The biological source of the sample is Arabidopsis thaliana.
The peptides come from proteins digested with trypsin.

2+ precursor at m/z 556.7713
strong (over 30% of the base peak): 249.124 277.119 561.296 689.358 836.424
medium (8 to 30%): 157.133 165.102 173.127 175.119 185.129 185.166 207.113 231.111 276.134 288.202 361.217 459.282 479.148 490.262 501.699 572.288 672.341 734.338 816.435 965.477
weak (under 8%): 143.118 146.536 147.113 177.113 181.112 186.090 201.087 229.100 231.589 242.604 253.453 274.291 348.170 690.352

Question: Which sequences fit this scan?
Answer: FEFQAEVSR (prob. 99%)

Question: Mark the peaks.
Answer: {"175.119": "y1", "201.087": "internal AE", "249.124": "a2", "276.134": "internal FQ", "277.119": "b2", "361.217": "y3", "490.262": "y4", "561.296": "y5", "672.341": "y6-NH3", "689.358": "y6", "836.424": "y7", "965.477": "y8"}

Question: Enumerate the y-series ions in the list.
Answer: y1, y3, y4, y5, y6, y7 and y8.

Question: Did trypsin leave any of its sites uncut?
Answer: None present.